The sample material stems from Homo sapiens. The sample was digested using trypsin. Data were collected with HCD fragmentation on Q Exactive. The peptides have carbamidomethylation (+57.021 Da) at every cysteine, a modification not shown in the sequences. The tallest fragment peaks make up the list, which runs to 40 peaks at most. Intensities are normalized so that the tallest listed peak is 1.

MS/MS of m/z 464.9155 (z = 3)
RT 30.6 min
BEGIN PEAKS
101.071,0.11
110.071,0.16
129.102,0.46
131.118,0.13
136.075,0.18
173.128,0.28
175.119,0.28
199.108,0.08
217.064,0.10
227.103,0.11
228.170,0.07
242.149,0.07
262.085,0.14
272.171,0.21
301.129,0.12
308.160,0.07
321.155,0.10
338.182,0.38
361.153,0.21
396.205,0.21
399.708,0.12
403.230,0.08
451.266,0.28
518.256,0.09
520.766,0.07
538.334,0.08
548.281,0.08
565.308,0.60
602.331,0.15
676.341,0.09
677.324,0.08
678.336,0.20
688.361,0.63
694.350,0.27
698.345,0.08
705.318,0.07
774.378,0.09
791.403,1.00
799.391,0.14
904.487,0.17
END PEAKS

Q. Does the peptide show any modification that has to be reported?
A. Yes, report oxidation on M1.

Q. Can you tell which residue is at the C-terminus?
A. Arginine, written R.

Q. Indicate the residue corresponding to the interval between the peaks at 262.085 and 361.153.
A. Gap 99.068: valine (V), residue mass 99.068.

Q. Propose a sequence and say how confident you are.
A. M[Oxidation]NVKIPENIYR (very high)

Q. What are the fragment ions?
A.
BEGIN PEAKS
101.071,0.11 unknown
110.071,0.16 unknown
129.102,0.46 unknown
131.118,0.13 unknown
136.075,0.18 immonium Y
173.128,0.28 unknown
175.119,0.28 y1
199.108,0.08 int PE-CO
217.064,0.10 unknown
227.103,0.11 int PE
228.170,0.07 int VK
242.149,0.07 unknown
262.085,0.14 b2
272.171,0.21 unknown
301.129,0.12 unknown
308.160,0.07 unknown
321.155,0.10 y2-NH3
338.182,0.38 y2
361.153,0.21 b3
396.205,0.21 y6^2+
399.708,0.12 unknown
403.230,0.08 unknown
451.266,0.28 y3
518.256,0.09 unknown
520.766,0.07 unknown
538.334,0.08 b5-CH4SO
548.281,0.08 y4-NH3
565.308,0.60 y4
602.331,0.15 b5
676.341,0.09 y5-H2O
677.324,0.08 y5-NH3
678.336,0.20 unknown
688.361,0.63 unknown
694.350,0.27 y5
698.345,0.08 unknown
705.318,0.07 unknown
774.378,0.09 y6-NH3
791.403,1.00 y6
799.391,0.14 unknown
904.487,0.17 y7
END PEAKS

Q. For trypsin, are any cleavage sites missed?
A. Yes: after K4 (1 in all).

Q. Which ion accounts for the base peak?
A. Ion: y6. m/z: 791.403. Corresponds to the last 6 residues (PENIYR), charge 1+.

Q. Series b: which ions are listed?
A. b2, b3 and b5.